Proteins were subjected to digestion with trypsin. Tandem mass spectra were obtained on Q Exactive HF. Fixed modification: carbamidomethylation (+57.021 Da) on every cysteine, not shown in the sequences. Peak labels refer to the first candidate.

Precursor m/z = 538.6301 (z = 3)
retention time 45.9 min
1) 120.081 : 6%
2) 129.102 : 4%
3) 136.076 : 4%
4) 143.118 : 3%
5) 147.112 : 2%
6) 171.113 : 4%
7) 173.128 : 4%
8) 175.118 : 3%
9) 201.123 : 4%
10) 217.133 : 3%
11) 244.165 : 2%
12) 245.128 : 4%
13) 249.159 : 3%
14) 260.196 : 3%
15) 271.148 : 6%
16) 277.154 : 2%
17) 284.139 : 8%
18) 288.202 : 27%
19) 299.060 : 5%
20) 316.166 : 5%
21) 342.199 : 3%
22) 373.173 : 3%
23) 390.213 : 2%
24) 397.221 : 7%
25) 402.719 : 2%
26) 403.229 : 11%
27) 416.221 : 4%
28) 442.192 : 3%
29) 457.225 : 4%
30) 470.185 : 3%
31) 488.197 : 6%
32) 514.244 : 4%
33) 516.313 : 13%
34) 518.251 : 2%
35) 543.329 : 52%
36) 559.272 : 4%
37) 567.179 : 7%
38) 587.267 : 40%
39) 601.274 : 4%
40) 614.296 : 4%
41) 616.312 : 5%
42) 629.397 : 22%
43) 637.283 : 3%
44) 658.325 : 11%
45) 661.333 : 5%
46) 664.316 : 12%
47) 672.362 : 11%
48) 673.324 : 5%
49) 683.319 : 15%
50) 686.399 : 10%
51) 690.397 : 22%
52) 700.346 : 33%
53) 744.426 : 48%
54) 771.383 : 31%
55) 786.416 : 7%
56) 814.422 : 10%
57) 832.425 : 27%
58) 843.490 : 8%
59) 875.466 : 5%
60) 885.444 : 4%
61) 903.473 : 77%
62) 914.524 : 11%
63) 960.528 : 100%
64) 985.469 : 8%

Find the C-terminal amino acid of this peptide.
R = arginine.

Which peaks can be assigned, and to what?
175.118 -> y1; 288.202 -> y2; 342.199 -> internal DLL; 373.173 -> b3; 403.229 -> y3; 457.225 -> internal DLLD; 470.185 -> b4-H2O; 488.197 -> b4; 516.313 -> y4; 559.272 -> a5; 587.267 -> b5; 629.397 -> y5; 683.319 -> b6-NH3; 700.346 -> b6; 744.426 -> y6; 771.383 -> b7; 843.490 -> y7; 914.524 -> y8; 985.469 -> b9

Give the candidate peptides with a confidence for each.
KEDDVIAVDLLDIR
Match confidence: 99%

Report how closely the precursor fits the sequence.
Calculated m/z 538.6297 implies an error of +0.8 ppm.